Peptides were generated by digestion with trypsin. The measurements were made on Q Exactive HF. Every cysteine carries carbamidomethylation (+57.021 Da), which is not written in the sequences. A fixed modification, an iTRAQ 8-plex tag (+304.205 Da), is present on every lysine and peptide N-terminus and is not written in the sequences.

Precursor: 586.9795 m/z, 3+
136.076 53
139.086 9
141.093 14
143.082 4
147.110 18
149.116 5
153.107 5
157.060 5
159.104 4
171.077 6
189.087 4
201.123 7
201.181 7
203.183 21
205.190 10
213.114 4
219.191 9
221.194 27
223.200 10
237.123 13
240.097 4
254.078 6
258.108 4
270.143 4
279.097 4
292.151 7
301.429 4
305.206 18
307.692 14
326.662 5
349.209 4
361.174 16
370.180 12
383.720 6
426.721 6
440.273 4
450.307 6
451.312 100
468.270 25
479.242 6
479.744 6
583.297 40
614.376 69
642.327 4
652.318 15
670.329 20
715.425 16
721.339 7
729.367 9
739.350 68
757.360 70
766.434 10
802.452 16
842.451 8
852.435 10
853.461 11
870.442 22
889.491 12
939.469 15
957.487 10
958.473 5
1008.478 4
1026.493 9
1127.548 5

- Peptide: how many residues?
  Peptide length = 10 residues.

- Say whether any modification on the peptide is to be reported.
  No modifications to list.

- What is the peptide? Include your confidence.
  YDSSLSSTYK (0.99)

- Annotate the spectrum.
  - Imm-Y, 136.076
- internal-ST, 189.087
- internal-SL, 201.123
- y2^2, 307.692
- y3-H2O^2, 349.209
- a1, 440.273
- y1, 451.312
- b1, 468.270
- b2, 583.297
- y2, 614.376
- a3, 642.327
- b3-H2O, 652.318
- b3, 670.329
- y3, 715.425
- a4, 729.367
- b4-H2O, 739.350
- b4, 757.360
- y4, 802.452
- a5, 842.451
- b5-H2O, 852.435
- b5, 870.442
- y5, 889.491
- b6-H2O, 939.469
- b7-H2O, 1026.493
- b8-H2O, 1127.548